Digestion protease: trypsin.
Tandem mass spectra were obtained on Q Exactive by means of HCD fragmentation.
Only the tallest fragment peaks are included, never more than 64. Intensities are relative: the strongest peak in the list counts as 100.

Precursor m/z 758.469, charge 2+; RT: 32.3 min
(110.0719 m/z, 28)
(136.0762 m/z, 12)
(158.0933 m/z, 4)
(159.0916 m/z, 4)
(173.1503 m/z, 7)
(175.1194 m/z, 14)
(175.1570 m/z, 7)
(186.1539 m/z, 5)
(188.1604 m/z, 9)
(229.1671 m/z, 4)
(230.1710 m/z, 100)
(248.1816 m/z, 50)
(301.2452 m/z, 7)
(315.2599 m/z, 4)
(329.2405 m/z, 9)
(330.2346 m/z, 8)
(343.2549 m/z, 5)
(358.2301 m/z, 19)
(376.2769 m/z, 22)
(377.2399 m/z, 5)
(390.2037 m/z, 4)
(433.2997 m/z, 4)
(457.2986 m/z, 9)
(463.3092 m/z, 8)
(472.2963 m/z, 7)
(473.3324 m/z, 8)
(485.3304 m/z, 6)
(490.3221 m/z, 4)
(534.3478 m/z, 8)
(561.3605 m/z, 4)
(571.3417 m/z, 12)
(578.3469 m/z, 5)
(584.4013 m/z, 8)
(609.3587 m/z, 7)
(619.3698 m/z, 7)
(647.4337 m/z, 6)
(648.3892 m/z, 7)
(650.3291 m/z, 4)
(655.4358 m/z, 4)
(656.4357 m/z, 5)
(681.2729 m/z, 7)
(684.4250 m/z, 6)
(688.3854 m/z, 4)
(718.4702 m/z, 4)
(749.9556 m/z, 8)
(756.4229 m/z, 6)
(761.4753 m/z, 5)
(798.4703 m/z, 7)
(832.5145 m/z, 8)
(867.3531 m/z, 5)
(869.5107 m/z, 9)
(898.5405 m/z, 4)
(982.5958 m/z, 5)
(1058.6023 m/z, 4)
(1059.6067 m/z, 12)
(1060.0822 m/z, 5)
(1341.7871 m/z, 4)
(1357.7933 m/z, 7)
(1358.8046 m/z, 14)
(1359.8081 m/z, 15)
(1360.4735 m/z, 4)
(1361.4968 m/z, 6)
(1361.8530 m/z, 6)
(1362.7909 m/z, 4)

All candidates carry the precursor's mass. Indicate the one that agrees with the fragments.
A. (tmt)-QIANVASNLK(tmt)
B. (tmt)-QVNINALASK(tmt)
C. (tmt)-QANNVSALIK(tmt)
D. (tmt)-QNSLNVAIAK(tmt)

(tmt)-QVNINALASK(tmt) (B). Counting the matched b and y ions gives 3 for A, 13 for B, 3 for C and 2 for D.

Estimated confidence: high, 99%
Assigned peaks: whole tag (230.17), y(1) (376.28), b(1) (358.23), b(3) (571.34), b(6) (869.51), b(2) (457.30), y(3) (534.35), y(6) (832.51), precursor-NH3(2+) (749.96), y(2) (463.31), a(1) (330.23), b(5) (798.47), y(4) (647.43), b(4) (684.43), b(7) (982.60), a(4) (656.44), y(5) (718.47)